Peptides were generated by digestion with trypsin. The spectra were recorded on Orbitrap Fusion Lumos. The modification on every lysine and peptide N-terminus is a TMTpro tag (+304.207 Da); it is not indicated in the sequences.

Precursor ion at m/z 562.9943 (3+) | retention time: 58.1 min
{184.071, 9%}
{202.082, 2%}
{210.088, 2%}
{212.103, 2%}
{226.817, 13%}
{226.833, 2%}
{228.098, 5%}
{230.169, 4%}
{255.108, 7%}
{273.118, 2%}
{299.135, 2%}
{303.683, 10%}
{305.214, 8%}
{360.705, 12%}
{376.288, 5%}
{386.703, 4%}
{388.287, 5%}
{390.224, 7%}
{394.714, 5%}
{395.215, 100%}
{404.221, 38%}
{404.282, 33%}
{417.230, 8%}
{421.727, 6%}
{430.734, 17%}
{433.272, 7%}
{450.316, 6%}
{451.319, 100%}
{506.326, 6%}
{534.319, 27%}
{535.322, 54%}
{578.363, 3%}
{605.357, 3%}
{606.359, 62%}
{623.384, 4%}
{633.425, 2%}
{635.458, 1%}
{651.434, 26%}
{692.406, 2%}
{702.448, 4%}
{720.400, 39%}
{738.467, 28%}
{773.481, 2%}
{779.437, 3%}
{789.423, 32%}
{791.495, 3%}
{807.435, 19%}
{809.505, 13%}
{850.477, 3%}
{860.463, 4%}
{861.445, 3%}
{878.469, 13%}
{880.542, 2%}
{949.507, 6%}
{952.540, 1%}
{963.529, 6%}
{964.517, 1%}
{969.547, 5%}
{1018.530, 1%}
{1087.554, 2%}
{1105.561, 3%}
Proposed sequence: VMANSAASSLK, 0.99
Theoretical neutral mass: 1685.9631 Da; Precursor mass error: -1.2 ppm; Backbone bonds with an ion: 9 of 10; Observed mass: 1685.961 Da; Residues the ladder does not order: S9-L10
Explained peaks:
| m/z | ion |
|---|---|
| 184.071 | int(NS-H2O) |
| 202.082 | int(NS) |
| 255.108 | int(ANS-H2O) |
| 273.118 | int(ANS) |
| 305.214 | cleaved tag |
| 376.288 | a1+ |
| 404.282 | b1+ |
| 451.319 | y1+ |
| 535.322 | b2+ |
| 578.363 | a3+ |
| 606.359 | b3+ |
| 633.425 | y3-H2O+ |
| 651.434 | y3+ |
| 692.406 | a4+ |
| 720.400 | b4+ |
| 738.467 | y4+ |
| 779.437 | a5+ |
| 789.423 | b5-H2O+ |
| 791.495 | y5-H2O+ |
| 807.435 | b5+ |
| 809.505 | y5+ |
| 850.477 | a6+ |
| 860.463 | b6-H2O+ |
| 861.445 | b6-NH3+ |
| 878.469 | b6+ |
| 880.542 | y6+ |
| 949.507 | b7+ |
| 1018.530 | b8-H2O+ |
| 1105.561 | b9-H2O+ |